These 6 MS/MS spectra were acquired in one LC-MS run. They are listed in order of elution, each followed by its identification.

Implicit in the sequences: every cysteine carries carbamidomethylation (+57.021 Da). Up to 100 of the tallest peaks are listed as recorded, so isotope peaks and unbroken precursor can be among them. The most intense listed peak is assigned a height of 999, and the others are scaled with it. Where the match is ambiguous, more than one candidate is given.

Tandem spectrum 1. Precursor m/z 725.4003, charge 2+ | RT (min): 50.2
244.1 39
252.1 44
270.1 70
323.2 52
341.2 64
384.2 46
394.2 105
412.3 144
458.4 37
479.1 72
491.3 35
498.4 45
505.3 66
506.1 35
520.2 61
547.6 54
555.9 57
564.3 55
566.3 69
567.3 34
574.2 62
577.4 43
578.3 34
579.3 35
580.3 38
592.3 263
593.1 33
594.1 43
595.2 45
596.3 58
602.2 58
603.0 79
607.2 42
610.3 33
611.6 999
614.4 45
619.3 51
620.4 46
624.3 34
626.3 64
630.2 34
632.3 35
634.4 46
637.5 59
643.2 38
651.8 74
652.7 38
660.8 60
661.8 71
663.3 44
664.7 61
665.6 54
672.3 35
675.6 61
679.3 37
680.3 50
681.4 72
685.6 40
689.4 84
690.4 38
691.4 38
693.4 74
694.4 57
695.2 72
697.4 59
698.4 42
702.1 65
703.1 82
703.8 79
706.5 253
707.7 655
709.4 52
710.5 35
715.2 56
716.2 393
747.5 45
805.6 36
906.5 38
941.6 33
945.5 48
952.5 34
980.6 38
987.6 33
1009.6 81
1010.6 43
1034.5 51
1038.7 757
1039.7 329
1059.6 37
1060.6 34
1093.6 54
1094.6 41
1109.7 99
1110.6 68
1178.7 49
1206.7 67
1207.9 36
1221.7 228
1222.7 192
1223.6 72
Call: PATAAPAQQGVTLPK
Confidence in the match: 0.99
Annotated peaks: 244.1 is y2 +PK | 458.4 is y4 +TL | 614.4 is y6 +GV | 941.6 is y9 +AQQ | 1038.7 is y10 +P | 1109.7 is y11 +A | 270.1 is b3 +PAT | 341.2 is b4 +A | 412.3 is b5 +A | 580.3 is b7 +PA | 1093.6 is b12 | 1206.7 is b13 +L | 252.1 is b3-H2O | 323.2 is b4-H2O | 394.2 is b5-H2O | 491.3 is b6-H2O | 691.4 is b8-NH3 | 716.2 is precursor-H2O(2+) | 1039.7 is y10+i | 1094.6 is b12+i | 1110.6 is y11+i | 1207.9 is b13+i

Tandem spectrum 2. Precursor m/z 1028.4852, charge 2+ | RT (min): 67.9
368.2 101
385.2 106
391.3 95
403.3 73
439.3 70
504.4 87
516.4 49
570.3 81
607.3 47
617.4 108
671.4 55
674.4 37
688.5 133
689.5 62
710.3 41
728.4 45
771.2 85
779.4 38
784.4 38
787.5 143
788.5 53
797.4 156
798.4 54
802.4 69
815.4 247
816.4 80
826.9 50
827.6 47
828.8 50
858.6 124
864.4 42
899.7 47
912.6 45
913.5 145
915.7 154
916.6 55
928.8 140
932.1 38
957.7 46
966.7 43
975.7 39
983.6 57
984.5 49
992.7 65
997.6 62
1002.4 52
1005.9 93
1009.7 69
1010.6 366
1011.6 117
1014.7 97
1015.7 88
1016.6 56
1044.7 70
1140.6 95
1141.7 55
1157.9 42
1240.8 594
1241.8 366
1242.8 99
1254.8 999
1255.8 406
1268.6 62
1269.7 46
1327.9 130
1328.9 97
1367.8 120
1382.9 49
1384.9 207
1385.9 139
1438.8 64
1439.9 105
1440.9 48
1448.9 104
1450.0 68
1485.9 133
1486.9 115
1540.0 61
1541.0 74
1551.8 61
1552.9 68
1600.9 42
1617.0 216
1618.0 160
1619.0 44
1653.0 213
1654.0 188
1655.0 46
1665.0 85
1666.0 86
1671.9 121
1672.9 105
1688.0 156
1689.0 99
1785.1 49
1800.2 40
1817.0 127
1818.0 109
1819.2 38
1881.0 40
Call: THESDTGSPEVQVALLSER isolated at M+1
Confidence in the match: 0.90
Annotated peaks: 391.3 is y3 +SER | 504.4 is y4 +L | 617.4 is y5 +L | 688.5 is y6 +A | 787.5 is y7 +V | 915.7 is y8 +Q | 1014.7 is y9 +V | 1240.8 is y11 +PE | 1327.9 is y12 +S | 1384.9 is y13 +G | 1485.9 is y14 +T | 1600.9 is y15 +D | 1688.0 is y16 +S | 1817.0 is y17 +E | 368.2 is b3 +THE | 570.3 is b5 +SD | 671.4 is b6 +T | 728.4 is b7 +G | 815.4 is b8 +S | 912.6 is b9 +P | 1140.6 is b11 +EV | 1268.6 is b12 +Q | 1367.8 is b13 +V | 1438.8 is b14 +A | 1551.8 is b15 +L | 1665.0 is b16 +L | 1881.0 is b18 +SE | 997.6 is y9-NH3 | 710.3 is b7-H2O | 797.4 is b8-H2O | 689.5 is y6+i | 788.5 is y7+i | 816.4 is b8+i | 916.6 is y8+i | 1141.7 is b11+i | 1241.8 is y11+i | 1269.7 is b12+i | 1328.9 is y12+i | 1385.9 is y13+i | 1486.9 is y14+i | 1552.9 is b15+i | 1666.0 is b16+i | 1689.0 is y16+i | 1818.0 is y17+i

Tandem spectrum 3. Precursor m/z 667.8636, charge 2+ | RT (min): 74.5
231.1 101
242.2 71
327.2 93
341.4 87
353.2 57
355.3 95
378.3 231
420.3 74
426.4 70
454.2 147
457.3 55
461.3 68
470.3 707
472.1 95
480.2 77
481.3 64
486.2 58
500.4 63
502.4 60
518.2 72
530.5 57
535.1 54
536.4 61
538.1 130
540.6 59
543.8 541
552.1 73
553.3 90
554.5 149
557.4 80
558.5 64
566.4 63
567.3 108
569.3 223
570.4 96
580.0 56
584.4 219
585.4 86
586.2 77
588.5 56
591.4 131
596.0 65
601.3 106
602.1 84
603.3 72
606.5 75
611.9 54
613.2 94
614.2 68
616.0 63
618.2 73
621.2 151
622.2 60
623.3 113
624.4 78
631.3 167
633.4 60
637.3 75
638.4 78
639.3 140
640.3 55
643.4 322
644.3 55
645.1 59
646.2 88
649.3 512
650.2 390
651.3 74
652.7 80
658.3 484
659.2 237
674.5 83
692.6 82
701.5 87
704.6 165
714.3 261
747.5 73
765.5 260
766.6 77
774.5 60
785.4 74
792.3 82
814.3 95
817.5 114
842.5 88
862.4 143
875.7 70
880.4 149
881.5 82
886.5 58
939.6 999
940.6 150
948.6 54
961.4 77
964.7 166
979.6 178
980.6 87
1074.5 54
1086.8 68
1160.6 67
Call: FTFPGAAGAQVIR
Confidence in the match: 0.99
Annotated peaks: 643.4 is y6 | 714.3 is y7 +A | 785.4 is y8 +A | 842.5 is y9 +G | 939.6 is y10 +P | 470.3 is y10(2+) | 543.8 is y11(2+) +F | 621.2 is b6 | 948.6 is b10 | 1160.6 is b12 +VI | 569.3 is y5-NH3 | 231.1 is b2-H2O | 378.3 is b3-H2O | 570.4 is y5-NH3+i | 622.2 is b6+i | 644.3 is y6+i | 940.6 is y10+i

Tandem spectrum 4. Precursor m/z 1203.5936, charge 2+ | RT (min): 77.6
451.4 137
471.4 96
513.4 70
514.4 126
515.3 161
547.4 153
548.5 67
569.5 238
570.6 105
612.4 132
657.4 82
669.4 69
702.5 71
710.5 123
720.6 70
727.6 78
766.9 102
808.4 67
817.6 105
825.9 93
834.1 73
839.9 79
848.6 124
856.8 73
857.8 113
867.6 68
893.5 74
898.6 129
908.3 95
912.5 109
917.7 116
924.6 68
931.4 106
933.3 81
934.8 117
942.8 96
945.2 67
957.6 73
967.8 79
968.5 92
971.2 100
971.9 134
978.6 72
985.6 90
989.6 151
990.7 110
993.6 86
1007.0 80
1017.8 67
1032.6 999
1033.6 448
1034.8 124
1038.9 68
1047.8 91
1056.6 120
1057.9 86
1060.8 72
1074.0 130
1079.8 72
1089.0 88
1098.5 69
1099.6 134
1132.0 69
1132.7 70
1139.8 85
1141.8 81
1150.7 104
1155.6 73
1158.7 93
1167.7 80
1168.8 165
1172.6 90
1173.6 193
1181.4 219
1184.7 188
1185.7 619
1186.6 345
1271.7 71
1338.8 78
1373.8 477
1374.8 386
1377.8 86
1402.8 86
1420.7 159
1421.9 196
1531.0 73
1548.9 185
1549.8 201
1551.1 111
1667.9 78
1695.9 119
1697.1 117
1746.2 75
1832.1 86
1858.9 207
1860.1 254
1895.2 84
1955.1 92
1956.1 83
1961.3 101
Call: FFRPNPTGDGTTEQFYTVSIK isolated at M+1
Confidence in the match: 0.90
Annotated peaks: 547.4 is y5 | 710.5 is y6 +Y | 985.6 is y8 +QF | 1373.8 is y12 | 1955.1 is y18 | 451.4 is b3 +FFR | 917.7 is b8 | 1032.6 is b9 +D | 1420.7 is b13 | 1548.9 is b14 +Q | 1695.9 is b15 +F | 848.6 is b15(2+) | 1858.9 is b16 +Y | 1172.6 is b11-H2O | 1173.6 is b11-NH3 | 1402.8 is b13-H2O | 1667.9 is a15 | 1033.6 is b9+i | 1374.8 is y12+i | 1549.8 is b14+i | 1860.1 is b16+i | 1956.1 is y18+i

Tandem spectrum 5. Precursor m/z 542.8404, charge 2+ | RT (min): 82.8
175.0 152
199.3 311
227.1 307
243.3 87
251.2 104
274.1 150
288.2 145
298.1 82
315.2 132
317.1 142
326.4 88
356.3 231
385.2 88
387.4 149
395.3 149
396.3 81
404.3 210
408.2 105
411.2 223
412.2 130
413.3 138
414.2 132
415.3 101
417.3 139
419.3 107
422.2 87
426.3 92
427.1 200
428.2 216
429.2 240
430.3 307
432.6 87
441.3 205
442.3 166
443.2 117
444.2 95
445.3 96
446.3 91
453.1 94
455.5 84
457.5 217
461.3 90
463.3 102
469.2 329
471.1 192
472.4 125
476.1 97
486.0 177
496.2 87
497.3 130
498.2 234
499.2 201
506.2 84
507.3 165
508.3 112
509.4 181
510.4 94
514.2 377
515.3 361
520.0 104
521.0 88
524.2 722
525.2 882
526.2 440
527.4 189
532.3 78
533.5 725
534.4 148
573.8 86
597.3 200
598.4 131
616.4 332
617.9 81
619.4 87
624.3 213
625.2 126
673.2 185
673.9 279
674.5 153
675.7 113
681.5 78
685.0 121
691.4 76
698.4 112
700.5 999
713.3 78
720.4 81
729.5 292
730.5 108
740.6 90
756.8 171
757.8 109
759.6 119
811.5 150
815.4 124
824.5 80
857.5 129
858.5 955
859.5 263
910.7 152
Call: LLELTQLVR
Confidence in the match: 0.99
Annotated peaks: 175.0 is y1 +R | 274.1 is y2 +V | 387.4 is y3 +L | 515.3 is y4 +Q | 616.4 is y5 +T | 729.5 is y6 +L | 858.5 is y7 +E | 227.1 is b2 +LL | 356.3 is b3 +E | 469.2 is b4 +L | 698.4 is b6 +TQ | 811.5 is b7 +L | 681.5 is b6-NH3 | 199.3 is a2 | 533.5 is precursor-H2O(2+) | 730.5 is y6+i | 859.5 is y7+i

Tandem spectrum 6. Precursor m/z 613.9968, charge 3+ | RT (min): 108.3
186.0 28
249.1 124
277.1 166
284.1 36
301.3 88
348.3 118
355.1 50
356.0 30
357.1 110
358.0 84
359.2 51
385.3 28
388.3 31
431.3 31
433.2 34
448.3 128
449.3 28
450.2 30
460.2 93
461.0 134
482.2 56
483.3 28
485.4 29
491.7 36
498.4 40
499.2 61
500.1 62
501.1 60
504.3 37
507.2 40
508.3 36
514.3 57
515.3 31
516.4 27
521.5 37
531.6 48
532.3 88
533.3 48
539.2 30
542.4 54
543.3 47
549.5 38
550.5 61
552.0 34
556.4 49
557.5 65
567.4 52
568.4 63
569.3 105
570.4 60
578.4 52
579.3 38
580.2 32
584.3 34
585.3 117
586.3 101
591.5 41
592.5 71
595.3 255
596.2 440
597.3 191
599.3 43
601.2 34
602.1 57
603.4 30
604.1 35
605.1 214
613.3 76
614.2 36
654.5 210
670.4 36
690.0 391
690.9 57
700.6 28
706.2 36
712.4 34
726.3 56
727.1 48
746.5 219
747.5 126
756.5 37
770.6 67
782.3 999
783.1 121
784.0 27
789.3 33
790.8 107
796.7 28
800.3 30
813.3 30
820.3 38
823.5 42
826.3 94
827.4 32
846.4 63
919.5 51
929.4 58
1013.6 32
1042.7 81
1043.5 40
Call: FEALAANDALVQAHGALK isolated at M+1
Confidence in the match: 0.99
Annotated peaks: 388.3 is y4 | 596.2 is y6 +AH | 823.5 is y8 +VQ | 654.5 is y13(2+) | 690.0 is y14(2+) +A | 782.3 is y16(2+) +AL | 277.1 is b2 +FE | 348.3 is b3 +A | 461.0 is b4 +L | 532.3 is b5 +A | 603.4 is b6 +A | 790.8 is b16(2+) | 585.3 is b6-H2O | 249.1 is a2 | 597.3 is y6+i

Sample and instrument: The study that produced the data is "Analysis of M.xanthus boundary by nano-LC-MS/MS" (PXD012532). Sampled organism(s): Myxococcus xanthus DK 1622. Recorded for this sample: strain: DK1622; material: colony cells from interaction zone; medium: CTT agar (1.5%); pairing: wild type with wild type (non-boundary); genotype: wild type. Proteins were cut into peptides with trypsin. Acquired on LTQ Orbitrap Velos with CID. Low-resolution MS/MS; allow 0.5 m/z on fragment masses.